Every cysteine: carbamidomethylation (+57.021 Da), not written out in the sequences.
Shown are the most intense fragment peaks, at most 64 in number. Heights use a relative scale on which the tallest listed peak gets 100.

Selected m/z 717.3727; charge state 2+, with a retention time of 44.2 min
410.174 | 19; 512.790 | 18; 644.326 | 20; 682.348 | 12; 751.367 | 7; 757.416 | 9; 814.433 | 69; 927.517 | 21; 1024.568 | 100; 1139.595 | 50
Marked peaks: {"y6": 644.33, "y7 +L": 757.42, "y8 +G": 814.43, "y9 +L": 927.52, "y10 +P": 1024.57, "y10 2+": 512.79, "y11 +D": 1139.60, "b3 +FFD": 410.17}
Peptide call: FFDPLGLAS(+27.99)DPVK, good, 85%
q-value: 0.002
Species: Arabidopsis thaliana
Observed mass: 1432.731 Da
Residues the ladder does not order: A8-K13

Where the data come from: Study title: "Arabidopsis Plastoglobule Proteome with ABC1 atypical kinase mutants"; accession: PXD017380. The sample under study is from Arabidopsis thaliana. Conditions of this sample: strain: Col-0; time: 2.5 weeks growth; medium: soil, 16 hour photoperiod. The proteins underwent trypsin digestion. Instrument = Q Exactive.